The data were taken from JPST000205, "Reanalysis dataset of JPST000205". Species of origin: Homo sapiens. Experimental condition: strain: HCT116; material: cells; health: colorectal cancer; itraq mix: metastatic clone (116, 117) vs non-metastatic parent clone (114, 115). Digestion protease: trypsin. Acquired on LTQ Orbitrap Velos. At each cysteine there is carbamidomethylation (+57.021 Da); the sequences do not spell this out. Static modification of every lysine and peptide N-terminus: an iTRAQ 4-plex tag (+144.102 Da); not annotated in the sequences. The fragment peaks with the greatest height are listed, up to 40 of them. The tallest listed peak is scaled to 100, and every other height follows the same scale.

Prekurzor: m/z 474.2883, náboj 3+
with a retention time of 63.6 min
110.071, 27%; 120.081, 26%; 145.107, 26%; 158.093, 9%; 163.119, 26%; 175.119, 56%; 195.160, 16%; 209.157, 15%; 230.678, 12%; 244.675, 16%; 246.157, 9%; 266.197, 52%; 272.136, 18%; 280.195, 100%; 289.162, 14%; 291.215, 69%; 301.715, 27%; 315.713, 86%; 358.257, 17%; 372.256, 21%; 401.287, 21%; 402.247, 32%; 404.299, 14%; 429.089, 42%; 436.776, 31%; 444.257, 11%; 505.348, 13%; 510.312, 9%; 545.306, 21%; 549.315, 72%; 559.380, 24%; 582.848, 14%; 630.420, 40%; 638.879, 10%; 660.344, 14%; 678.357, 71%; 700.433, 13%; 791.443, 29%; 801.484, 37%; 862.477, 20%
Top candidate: KAAALEFLNR
How sure: secure, 99%
Modified residues: only the fixed ones; Molecular formula: C59[13C]6H109N17[15N]2O16; Monoisotopic mass: 1419.8442 Da; Mass error: -0.8 ppm; Matched intensity: 62%; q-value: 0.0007; Protein: Stress-induced-phosphoprotein 1 (STIP1, P31948); Protein's organism: Homo sapiens; Neutral mass: 1419.843 Da; Order taken from the database: none
Marked peaks: 120.081: F immonium, 145.107: whole tag, 158.093: y1-NH3, 175.119: y1, 209.157: b1++, 244.675: b2++, 272.136: y2-NH3, 280.195: b3++, 289.162: y2, 315.713: b4++, 372.256: b5++, 402.247: y3, 436.776: b6++, 510.312: b7++, 549.315: y4, 559.380: b3, 630.420: b4, 660.344: y5-H2O, 678.357: y5, 791.443: y6, 862.477: y7